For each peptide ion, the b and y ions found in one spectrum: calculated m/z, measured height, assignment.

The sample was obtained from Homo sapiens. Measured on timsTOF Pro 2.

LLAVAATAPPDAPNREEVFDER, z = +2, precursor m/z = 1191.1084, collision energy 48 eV
(298.21 595) = b3
(304.16 999) = y2
(539.36 468) = b6
(566.26 213) = y4
(711.44 510) = b8
(794.37 510) = y6
(1020.57 213) = b11
(1193.55 617) = y9

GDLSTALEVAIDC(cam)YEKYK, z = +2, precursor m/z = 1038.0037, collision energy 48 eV
(310.18 749) = y2
(545.26 180) = b6
(890.41 278) = y6
(957.49 139) = b10
(1005.43 319) = y7
(1118.52 333) = y8
(1189.56 999) = y9
(1288.62 402) = y10
(1417.67 153) = y11

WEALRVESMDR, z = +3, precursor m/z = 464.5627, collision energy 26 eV
(421.19 216) = y3
(446.72 312) = y7^2
(503.26 488) = y8^2
(508.22 192) = y4
(538.78 344) = y9^2
(603.30 999) = y10^2
(637.26 248) = y5
(736.33 176) = y6

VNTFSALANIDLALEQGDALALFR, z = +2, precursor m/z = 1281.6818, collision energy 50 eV
(322.19 539) = y2
(435.27 657) = y3
(506.31 460) = y4
(549.27 145) = b5
(619.39 158) = y5
(620.30 999) = b6
(690.43 697) = y6
(733.39 605) = b7
(804.43 736) = b8
(805.46 579) = y7
(862.48 789) = y8
(918.47 276) = b9
(990.54 329) = y9
(1031.55 500) = b10
(1119.58 289) = y10
(1146.58 158) = b11
(1232.66 933) = y11
(1259.66 131) = b12
(1303.70 145) = y12
(1330.70 145) = b13
(1416.78 631) = y13
(1443.78 408) = b14
(1531.81 657) = y14
(1572.83 368) = b15
(1644.90 381) = y15